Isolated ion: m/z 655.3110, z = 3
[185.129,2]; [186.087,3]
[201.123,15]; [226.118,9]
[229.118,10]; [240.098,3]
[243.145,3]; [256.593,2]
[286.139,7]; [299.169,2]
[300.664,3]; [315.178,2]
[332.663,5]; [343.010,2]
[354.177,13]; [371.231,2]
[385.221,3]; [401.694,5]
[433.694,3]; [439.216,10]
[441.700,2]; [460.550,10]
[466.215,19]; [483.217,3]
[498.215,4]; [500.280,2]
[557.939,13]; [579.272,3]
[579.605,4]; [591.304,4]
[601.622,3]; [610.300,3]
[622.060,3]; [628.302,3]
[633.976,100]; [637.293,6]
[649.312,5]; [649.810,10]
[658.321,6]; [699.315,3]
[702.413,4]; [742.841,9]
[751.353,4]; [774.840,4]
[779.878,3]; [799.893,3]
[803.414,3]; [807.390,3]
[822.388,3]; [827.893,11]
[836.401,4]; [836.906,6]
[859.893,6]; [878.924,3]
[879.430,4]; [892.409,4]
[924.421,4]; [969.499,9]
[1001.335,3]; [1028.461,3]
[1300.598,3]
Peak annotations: y5++ 332.663 | y7++ +SD 433.694 | y8++ +E 498.215 | y15+++ 579.272 | b2 +VE 229.118 | b3 +G 286.139 | b9 969.499 | b12 +ESD 1300.598 | y3-CH4SO 315.178 | y5-CH4SO++ 300.664 | y7-CH4SO++ 401.694 | y8-CH4SO++ 466.215 | y13-NH3++ 774.840 | y15-NH3++ 859.893 | a2 201.123 | p-CH4SO+++ 633.976 | y15+++ iso1 579.605
Match: VEGIADIRDESDREGM(ox)R [90%]
Calculated monoisotopic mass: 1962.9065 Da
Precursor mass error: +2.4 ppm
Bond coverage: 5 of 16
Measured neutral mass: 1962.911 Da

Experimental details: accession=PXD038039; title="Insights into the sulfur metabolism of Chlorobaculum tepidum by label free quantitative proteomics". The sample comes from Chlorobaculum tepidum TLS. Sample conditions: material: whole cell lysate; time: 20 hours post incubation. The proteins underwent trypsin digestion. Fragmentation method: HCD.